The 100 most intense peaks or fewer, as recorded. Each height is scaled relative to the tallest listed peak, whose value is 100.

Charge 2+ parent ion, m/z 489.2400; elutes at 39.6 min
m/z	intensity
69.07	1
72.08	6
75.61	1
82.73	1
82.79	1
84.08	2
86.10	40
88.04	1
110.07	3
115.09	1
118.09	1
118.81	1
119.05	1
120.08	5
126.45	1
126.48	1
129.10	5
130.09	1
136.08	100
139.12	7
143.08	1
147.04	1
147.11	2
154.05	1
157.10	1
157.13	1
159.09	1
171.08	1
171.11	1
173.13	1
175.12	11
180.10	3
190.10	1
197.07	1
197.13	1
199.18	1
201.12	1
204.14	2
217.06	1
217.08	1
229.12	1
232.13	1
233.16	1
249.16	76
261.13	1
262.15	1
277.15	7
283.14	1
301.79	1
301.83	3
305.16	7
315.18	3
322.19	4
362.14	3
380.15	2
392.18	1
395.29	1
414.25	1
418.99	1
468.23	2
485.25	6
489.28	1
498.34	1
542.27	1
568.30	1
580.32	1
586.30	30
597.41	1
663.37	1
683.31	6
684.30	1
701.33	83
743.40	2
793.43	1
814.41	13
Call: YIDTYFR (very high)
Monoisotopic mass: 976.4654 Da
Backbone bonds with an ion: 6 of 6
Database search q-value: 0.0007
Precursor neutral mass: 976.465 Da
Order taken from the database: none
Marked peaks: {"175.12": "y(1)", "322.19": "y(2)", "485.25": "y(3)", "586.30": "y(4)", "701.33": "y(5)", "814.41": "y(6)", "277.15": "b(2)", "392.18": "b(3)", "305.16": "y(2)-17", "468.23": "y(3)-17", "683.31": "y(5)-18", "684.30": "y(5)-17", "249.16": "a(2)", "201.12": "internal ID-28", "217.08": "internal DT", "229.12": "internal ID", "362.14": "internal DTY-18", "380.15": "internal DTY", "86.10": "immonium L/I", "88.04": "immonium D", "120.08": "immonium F", "136.08": "immonium Y"}

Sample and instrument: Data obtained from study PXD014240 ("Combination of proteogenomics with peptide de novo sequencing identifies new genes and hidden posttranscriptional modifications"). The sample analysed here came from Sordaria macrospora. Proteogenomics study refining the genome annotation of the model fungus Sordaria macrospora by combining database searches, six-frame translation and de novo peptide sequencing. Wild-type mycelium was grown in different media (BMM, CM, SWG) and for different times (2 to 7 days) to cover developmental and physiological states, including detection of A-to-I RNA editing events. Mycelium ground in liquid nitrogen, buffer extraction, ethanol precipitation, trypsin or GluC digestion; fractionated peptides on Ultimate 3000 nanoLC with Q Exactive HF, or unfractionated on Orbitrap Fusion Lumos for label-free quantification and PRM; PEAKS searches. Sample details: strain: R19027 (wild type); genotype: wild type; genome: PRJNA391581; material: mycelium; time: 7 days; medium: BMM liquid medium; method: trypsin digestion, pH 8. Digest: trypsin.